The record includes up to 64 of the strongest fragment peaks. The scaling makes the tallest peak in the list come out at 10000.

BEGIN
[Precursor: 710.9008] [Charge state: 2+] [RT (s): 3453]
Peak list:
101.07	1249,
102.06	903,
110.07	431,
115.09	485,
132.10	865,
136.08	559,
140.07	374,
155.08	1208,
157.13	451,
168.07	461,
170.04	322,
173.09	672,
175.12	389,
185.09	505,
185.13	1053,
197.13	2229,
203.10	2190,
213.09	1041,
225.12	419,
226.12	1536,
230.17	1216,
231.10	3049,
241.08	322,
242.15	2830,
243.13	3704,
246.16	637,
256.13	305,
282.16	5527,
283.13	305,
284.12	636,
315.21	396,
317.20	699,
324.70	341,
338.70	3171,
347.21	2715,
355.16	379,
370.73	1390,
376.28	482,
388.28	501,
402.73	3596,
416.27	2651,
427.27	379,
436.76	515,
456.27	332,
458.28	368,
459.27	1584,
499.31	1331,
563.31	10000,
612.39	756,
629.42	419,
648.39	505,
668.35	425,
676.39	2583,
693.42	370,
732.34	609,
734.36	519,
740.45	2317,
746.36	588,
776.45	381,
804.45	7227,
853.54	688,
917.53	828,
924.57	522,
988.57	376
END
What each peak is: 101.07 = immonium Q; 102.06 = immonium E; 132.10 = y1; 230.17 = cleaved tag; 243.13 = y2-H2O; 317.20 = b1; 388.28 = a2; 416.27 = b2; 499.31 = b3-CH4SO; 563.31 = b3; 612.39 = b4-CH4SO; 648.39 = a4; 676.39 = b4; 740.45 = b5-CH4SO; 776.45 = a5; 804.45 = b5; 853.54 = b6-CH4SO; 917.53 = b6; 924.57 = b7-CH4SO; 988.57 = b7
Candidate peptides:
1) (tmt)-SVM(ox)LQIAATEL | 0.99
Modifications: a TMT 6/10/11-plex tag on the N-terminus and oxidation on M3
Chemical formula: C59[13C]4H110N13[15N]O20S
Monoisotopic mass: 1419.7846 Da
Precursor error: +1.7 ppm
Backbone bonds with an ion: 8 of 10

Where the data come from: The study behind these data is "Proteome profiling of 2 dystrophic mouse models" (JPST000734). Organism of origin: Mus musculus. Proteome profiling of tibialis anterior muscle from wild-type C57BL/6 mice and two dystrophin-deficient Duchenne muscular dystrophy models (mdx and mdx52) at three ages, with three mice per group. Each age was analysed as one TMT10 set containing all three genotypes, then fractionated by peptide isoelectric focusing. Experimental condition: strain: C57BL/6 background; material: tibialis anterior muscle; health: mixed: healthy and Duchenne muscular dystrophy models; multiplexed genotypes: wild type, mdx, mdx52 (3 mice each); fraction: IEF fraction 27. Protease used: trypsin. The measurements used Q Exactive as the mass spectrometer and HCD for fragmentation.